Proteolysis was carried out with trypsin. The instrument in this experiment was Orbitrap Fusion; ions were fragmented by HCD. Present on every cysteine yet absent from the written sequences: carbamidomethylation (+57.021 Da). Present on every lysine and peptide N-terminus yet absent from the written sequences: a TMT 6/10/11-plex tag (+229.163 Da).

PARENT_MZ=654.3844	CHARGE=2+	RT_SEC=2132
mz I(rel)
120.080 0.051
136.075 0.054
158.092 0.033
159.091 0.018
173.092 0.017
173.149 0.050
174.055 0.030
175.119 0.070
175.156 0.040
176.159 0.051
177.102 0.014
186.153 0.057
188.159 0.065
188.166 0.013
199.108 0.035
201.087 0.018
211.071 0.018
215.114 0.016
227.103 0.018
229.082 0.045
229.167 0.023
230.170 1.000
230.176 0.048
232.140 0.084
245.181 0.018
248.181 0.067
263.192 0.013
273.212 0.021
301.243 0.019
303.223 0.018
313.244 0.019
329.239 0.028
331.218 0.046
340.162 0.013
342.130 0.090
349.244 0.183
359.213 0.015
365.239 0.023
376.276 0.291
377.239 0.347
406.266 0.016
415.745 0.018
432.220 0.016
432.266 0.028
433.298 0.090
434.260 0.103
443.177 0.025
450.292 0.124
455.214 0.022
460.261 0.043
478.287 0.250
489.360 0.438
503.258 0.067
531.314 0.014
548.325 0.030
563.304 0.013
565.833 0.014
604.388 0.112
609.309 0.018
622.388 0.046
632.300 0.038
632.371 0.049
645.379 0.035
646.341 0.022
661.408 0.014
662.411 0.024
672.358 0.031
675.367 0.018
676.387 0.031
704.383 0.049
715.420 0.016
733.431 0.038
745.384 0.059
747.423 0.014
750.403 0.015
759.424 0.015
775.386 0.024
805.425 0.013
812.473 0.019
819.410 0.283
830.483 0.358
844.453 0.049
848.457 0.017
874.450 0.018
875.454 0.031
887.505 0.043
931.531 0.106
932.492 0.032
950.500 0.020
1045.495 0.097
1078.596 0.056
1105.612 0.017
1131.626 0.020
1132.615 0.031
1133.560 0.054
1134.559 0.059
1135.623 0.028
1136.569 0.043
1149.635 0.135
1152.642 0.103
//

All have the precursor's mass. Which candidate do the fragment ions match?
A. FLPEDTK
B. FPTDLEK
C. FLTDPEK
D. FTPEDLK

Option D.

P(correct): 99%
Annotated peaks: 120.08 is immonium F, 199.11 is internal-TP, 227.10 is internal-PE, 230.17 is cleaved tag, 342.13 is internal-PED, 349.24 is a1+, 376.28 is y1+, 377.24 is b1+, 415.75 is y5++, 443.18 is internal-TPED, 450.29 is a2+, 455.21 is internal-PEDL, 478.29 is b2+, 489.36 is y2+, 604.39 is y3+, 645.38 is p-H2O++, 676.39 is a4+, 704.38 is b4+, 715.42 is y4-H2O+, 733.43 is y4+, 812.47 is y5-H2O+, 819.41 is b5+, 830.48 is y5+, 931.53 is y6+, 932.49 is b6+